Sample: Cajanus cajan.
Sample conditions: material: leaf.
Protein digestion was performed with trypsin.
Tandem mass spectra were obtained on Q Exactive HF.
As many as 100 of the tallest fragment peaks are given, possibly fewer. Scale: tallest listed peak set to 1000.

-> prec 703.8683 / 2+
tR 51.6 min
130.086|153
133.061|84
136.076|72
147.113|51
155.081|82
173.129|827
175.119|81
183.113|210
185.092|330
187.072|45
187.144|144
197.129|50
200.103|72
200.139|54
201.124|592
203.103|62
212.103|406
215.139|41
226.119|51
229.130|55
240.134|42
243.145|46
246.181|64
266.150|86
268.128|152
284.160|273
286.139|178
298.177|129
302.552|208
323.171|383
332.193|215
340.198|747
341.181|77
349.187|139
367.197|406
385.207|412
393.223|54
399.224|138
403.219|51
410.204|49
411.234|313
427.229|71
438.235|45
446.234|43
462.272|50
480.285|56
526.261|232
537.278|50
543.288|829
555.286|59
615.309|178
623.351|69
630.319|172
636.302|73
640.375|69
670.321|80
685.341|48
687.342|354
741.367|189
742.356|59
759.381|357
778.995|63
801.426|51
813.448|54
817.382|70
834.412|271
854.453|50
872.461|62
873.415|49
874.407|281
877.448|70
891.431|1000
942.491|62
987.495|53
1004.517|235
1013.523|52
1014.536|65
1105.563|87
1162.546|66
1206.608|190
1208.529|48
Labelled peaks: 133.061 [y1 +N] | 332.193 [y3 +KA] | 446.234 [y4 +N] | 543.288 [y5 +P] | 630.319 [y6 +S] | 687.342 [y7 +G] | 834.412 [y8 +F] | 891.431 [y9 +G] | 1004.517 [y10 +I] | 1105.563 [y11 +T] | 1206.608 [y12 +T] | 201.124 [b2 +VT] | 403.219 [b4 +TT] | 187.072 [y2-NH3] | 526.261 [y5-NH3] | 670.321 [y7-NH3] | 817.382 [y8-NH3] | 873.415 [y9-H2O] | 874.407 [y9-NH3] | 987.495 [y10-NH3] | 183.113 [b2-H2O] | 284.160 [b3-H2O] | 385.207 [b4-H2O] | 173.129 [a2] | 185.092 [internal SP] | 187.144 [internal TI-CO] | 197.129 [internal TI-H2O] | 200.139 [internal KA] | 203.103 [internal TT] | 212.103 [internal PN] | 215.139 [internal TI] | 243.145 [internal NK] | 340.198 [internal PNK] | 411.234 [internal PNKA] | 427.229 [internal SPNK]
Peptide matches:
  VTTTIGFGSPNKAN	0.99
Mods: none; Calculated monoisotopic mass: 1405.7201 Da; Cleavages seen: 11 of 13; Protein match: transketolase (KK1_031309, A0A151RWZ7); Protein's organism: Cajanus cajan; Specificity: one end was not made by the enzyme; Order not fixed by the main ion series: V1-T2, K12-A13